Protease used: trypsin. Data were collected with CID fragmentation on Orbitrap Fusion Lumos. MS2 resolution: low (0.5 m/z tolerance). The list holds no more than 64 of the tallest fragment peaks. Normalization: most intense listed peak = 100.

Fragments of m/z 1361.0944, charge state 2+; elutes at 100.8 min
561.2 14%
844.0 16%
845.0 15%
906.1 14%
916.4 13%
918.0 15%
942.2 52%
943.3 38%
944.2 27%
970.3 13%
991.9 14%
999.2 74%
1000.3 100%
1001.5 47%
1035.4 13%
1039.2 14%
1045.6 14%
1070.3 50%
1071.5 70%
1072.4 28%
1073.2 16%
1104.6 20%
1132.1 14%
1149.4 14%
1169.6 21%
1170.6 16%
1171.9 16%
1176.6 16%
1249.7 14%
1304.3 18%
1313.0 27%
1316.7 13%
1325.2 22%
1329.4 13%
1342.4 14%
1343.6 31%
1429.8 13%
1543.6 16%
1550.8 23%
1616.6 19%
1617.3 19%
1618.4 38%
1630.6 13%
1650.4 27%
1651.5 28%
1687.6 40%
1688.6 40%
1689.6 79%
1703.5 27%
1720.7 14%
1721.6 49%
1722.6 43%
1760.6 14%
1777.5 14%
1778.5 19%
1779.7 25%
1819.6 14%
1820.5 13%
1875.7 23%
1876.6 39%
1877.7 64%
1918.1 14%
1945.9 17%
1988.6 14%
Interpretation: LPEDFIEGMACEGGCVAGPGNIQEER
Confidence: 90%
Runners-up: nothing close
Modifications: none
Calculated monoisotopic mass: 2720.1880 Da
Precursor error: -5.1 ppm
Explained intensity: 34%
Ion assignments: 561.2 = y4+ | 844.0 = b7+ | 942.2 = y8+ | 943.3 = y8+ iso1 | 999.2 = y9+ | 1070.3 = y10+ | 1169.6 = y11+ | 1170.6 = y11+ iso1 | 1304.3 = y25++ | 1329.4 = y13+ | 1618.4 = y16+ | 1689.6 = y17+ | 1779.7 = b18+ | 1876.6 = b19+ | 1877.7 = y19+ | 1988.6 = y20-H2O+